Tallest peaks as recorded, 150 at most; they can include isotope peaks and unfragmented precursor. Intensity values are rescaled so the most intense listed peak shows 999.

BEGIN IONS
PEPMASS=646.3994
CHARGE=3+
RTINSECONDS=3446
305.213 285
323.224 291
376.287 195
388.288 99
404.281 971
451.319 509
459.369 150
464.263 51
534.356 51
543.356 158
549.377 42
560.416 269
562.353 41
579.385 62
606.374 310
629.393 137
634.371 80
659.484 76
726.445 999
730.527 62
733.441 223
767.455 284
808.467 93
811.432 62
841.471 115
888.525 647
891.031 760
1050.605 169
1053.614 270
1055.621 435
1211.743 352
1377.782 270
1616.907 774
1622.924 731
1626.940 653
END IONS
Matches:
* [+304.2071]-VPQVRVLDFQK[+304.2071]	confident, 99%
PTMs: a TMTpro tag on the N-terminus and a TMTpro tag on K11
Theoretical neutral mass: 1936.1755 Da
Error: +0.4 ppm
Cleavages seen: 6 of 10
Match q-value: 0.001
Protein: U2 small nuclear ribonucleoprotein A' (SNRPA1, P09661)
Residues: 139-149
Order not shown by the fragments: P2-Q3, V4-R5, V6-L7, F9-Q10
Explained peaks: 451.319 = y1 | 726.445 = y3 | 841.471 = y4 | 1053.614 = y6 | 767.455 = y10^2 | 404.281 = b1 | 629.393 = b3 | 1211.743 = b8 | 606.374 = b8^2 | 562.353 = y2-17 | 376.287 = a1 | 305.213 = tag ion

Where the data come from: The sample was taken from Homo sapiens. Experimental condition: run type: fraction series; extract: whole proteome (no phospho-enrichment); tmt channels: vehicle (DMSO) or ALK inhibitor (AL1), monoculture or coculture with fibroblasts, 4 replicates each; fraction: 01. Enzyme used for proteolysis: trypsin. Instrument: Q Exactive.